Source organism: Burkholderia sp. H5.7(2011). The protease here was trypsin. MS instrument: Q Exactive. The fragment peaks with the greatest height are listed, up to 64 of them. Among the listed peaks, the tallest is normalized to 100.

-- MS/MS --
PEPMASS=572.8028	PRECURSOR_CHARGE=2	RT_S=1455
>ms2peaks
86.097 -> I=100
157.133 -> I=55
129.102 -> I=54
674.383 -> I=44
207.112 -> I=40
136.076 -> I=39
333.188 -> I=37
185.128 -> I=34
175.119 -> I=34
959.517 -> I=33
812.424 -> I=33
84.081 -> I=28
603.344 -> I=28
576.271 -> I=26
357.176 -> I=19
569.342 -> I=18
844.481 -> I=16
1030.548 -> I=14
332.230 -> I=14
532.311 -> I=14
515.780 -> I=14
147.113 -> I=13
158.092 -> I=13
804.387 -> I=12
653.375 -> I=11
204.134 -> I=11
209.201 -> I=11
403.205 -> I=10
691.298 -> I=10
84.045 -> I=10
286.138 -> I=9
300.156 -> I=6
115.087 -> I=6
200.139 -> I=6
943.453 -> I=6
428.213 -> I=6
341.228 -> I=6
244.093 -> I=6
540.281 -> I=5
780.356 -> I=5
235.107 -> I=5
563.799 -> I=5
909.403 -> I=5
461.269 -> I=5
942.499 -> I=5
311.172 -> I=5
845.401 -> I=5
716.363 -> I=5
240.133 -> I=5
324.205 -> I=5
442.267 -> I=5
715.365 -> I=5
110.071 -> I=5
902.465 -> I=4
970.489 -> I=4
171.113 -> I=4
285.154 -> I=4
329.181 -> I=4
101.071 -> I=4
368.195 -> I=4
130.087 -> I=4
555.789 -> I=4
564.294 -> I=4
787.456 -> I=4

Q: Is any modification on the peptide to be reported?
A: No modifications to list.

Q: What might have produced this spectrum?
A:
  ALRIDGADSAR [90%]

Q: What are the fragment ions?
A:
m/z 86.097: immonium L/I
m/z 157.133: a2
m/z 158.092: y1-NH3
m/z 175.119: y1
m/z 185.128: b2
m/z 244.093: internal DGA
m/z 286.138: internal IDG
m/z 324.205: b3-NH3
m/z 333.188: y3
m/z 341.228: b3
m/z 357.176: internal IDGA
m/z 563.799: prec-H2O++
m/z 564.294: prec-NH3++
m/z 569.342: b5
m/z 576.271: y6
m/z 691.298: y7
m/z 804.387: y8
m/z 812.424: b8
m/z 942.499: a10
m/z 943.453: y9-NH3
m/z 970.489: b10

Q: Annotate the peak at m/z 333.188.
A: m/z 333.188 corresponds to y3, i.e. the last 3 residues (SAR), charge 1+.

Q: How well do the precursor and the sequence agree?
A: From the calculated m/z, 572.8071, an error of -7.5 ppm follows.

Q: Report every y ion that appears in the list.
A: y1, y3, y6, y7 and y8.

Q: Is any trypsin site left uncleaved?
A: 1: after R3.